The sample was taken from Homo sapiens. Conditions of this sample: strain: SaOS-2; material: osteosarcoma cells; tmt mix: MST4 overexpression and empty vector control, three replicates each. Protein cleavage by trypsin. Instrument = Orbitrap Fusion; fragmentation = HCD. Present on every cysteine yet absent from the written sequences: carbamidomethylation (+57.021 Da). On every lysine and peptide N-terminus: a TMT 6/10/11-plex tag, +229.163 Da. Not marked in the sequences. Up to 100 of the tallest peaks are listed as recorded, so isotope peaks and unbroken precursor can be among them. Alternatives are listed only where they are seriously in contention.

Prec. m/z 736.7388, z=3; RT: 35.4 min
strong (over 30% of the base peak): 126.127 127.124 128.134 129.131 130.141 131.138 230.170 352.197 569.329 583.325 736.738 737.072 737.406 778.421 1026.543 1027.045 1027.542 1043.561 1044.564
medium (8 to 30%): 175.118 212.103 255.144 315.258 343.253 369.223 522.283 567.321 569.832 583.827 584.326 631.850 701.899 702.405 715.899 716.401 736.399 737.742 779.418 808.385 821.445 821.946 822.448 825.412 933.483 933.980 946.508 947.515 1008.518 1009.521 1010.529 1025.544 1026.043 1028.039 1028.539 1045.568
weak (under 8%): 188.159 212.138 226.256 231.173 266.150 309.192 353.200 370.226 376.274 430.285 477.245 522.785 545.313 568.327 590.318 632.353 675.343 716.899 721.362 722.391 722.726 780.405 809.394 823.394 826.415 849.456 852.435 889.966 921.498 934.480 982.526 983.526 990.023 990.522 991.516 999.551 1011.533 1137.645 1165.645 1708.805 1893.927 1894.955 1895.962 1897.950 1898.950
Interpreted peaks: y1 +R = 175.118 | y3 +PP = 369.223 | y5 +PT = 567.321 | y7 +PN = 778.421 | y8 +A = 849.456 | y9 +P = 946.508 | y10 +P = 1043.561 | y10 2+ = 522.283 | y14 2+ = 889.966 | y15 2+ +S = 933.483 | b1 +I = 343.253 | b2 +S = 430.285 | b3 +C = 590.318 | b4 +M = 721.362 | b5 +S = 808.385 | b6 +K = 1165.645 | b6 2+ = 583.325 | b7 2+ +P = 631.850 | b9 2+ +PA = 715.899 | b11 2+ +PN = 821.445 | y2-NH3 = 255.144 | y3-NH3 = 352.197 | y10-H2O = 1025.544 | y10-NH3 = 1026.543 | a1 = 315.258 | a6 = 1137.645 | precursor 3+ = 736.738 | int. PN = 212.103 | int. PPA = 266.150 | int. PPAPN = 477.245 | whole tag = 230.170 | reporter ion = 126.127 | reporter ion = 127.124 | reporter ion = 128.134 | reporter ion = 129.131 | reporter ion = 130.141 | reporter ion = 131.138 | whole tag isotope = 231.173 | y3-NH3 isotope = 353.200 | y3 isotope = 370.226 | y10 2+ isotope = 522.785 | y5 isotope = 568.327 | b6 2+ isotope = 583.827 | b6 2+ 2nd isotope = 584.326 | b7 2+ isotope = 632.353 | b9 2+ isotope = 716.401 | b9 2+ 2nd isotope = 716.899 | precursor 3+ isotope = 737.072 | precursor 3+ 2nd isotope = 737.406 | precursor 3+ 3rd isotope = 737.742 | y7 isotope = 779.418 | b5 isotope = 809.394 | b11 2+ isotope = 821.946 | b11 2+ 2nd isotope = 822.448 | y15 2+ isotope = 933.980 | y15 2+ 2nd isotope = 934.480 | y9 isotope = 947.515 | y10-NH3 isotope = 1027.542 | y10-NH3 2nd isotope = 1028.539 | y10 isotope = 1044.564 | y10 2nd isotope = 1045.568
Top candidate: ISCMSKPPAPNPTPPR
ID confidence: almost certain
Mods: only the fixed ones
Molecular formula: C91[13C]8H164N24[15N]2O26S2
Calculated mass: 2207.1961 Da
Precursor error: -0.7 ppm
Share of listed intensity explained: 82%
Bond coverage: 12 of 15
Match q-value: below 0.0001
Neutral mass: 2207.195 Da
Order not shown by the fragments: P10-N11, P12-T13